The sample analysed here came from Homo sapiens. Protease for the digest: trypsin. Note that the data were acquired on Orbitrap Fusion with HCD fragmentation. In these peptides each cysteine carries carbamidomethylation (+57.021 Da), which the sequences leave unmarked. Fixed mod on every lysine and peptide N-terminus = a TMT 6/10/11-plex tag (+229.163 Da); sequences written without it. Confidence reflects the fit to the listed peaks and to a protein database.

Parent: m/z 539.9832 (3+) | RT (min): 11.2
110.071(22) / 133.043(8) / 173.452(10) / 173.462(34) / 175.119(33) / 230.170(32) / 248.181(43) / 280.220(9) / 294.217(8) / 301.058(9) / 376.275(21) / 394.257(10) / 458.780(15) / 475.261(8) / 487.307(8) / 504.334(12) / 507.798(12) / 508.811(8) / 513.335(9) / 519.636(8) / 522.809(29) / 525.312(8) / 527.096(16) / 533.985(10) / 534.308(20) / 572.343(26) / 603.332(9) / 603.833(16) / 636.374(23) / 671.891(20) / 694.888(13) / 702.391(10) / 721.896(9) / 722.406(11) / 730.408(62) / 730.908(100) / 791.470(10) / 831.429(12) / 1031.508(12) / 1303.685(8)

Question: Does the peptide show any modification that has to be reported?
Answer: The answer is no.

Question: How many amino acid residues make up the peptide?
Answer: 10 residues long.

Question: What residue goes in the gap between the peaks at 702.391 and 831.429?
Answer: The match is glutamate (E): gap 129.038, residue mass 129.043.

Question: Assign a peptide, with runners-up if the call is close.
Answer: KAEEQVQATR
Match probability: 99%

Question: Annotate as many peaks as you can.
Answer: 175.119 y1, 230.170 tag ion, 294.217 b1++, 394.257 b3++, 458.780 b4++, 475.261 y4, 522.809 b5++, 533.985 precursor-H2O+++, 534.308 precursor-NH3+++, 572.343 b6++, 636.374 b7++, 671.891 b8++, 702.391 y6, 722.406 b9++, 831.429 y7, 1031.508 y9

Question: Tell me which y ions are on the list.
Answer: y1, y4, y6, y7 and y9.

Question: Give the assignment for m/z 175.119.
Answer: At m/z 175.119 the ion is y1, which denotes the last residue (R), charge 1+.

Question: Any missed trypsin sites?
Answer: The missed-cleavage count is 1, with no cut after K1.